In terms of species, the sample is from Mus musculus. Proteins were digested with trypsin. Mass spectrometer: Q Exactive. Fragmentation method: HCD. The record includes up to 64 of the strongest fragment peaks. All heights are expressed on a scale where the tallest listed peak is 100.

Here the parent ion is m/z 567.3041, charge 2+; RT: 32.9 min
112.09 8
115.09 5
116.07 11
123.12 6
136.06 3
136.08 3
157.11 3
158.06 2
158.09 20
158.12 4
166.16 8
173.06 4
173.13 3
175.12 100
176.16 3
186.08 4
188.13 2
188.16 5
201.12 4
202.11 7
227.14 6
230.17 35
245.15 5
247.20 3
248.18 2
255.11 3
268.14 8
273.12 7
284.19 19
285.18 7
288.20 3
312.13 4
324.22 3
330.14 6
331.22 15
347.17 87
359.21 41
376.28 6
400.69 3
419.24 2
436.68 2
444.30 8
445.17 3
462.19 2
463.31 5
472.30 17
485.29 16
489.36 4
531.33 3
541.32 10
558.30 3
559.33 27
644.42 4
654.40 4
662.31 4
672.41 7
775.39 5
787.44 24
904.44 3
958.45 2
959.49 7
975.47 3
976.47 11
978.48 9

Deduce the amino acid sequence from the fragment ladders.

The 2+ precursor ion, m/z 567.3041, has neutral mass 1132.594 Da.

Starting from water plus a proton (19.018), the y series reads from the C-terminus:
y1 175.12: +156.10 = R
y3 347.17: +172.05 = a gap, perhaps D + G
y4 462.19: +115.02 = D
y6 662.31: +200.12 = a gap, perhaps L/I + S, or T + V
y7 775.39: +113.08 = L/I
From the last y ion up to MH+: 358.21 = E with the terminal +229.16

b series (read from the N-terminus; start 1.007, a proton):
b1 359.21: +358.20 = E with the terminal +229.16
b2 472.30: +113.09 = L/I
b3 559.33: +87.03 = S
b4 672.41: +113.08 = L/I
b5 787.44: +115.03 = D
b7 959.49: +172.05 = a gap, perhaps D + G
Last b ion to MH+ minus water: 156.10 = R

Combined: [TMT6plex]-ELSLD[gap 172.05]R. These steps give only the mass of each gap. Leu and Ile weigh the same, so both are written L.

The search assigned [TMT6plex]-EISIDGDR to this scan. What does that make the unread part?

172.05 = GD (calculated 172.048)
Calculated mass 1132.593 Da; observed 1132.594 Da.

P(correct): 99%
Fragment annotation:
imm(R-NH3)	112.09
y1-H2O	157.11
y1-NH3	158.09
int DG	173.06
int IS-CO	173.13
y1	175.12
int IS	201.12
whole tag	230.17
y2-NH3	273.12
y3-NH3	330.14
a1	331.22
y3	347.17
b1	359.21
a2	444.30
y4-NH3	445.17
y4	462.19
b2	472.30
a3	531.33
b3-H2O	541.32
prec-H2O++	558.30
b3	559.33
a4	644.42
b4-H2O	654.40
y6	662.31
b4	672.41
y7	775.39
b5	787.44
b7	959.49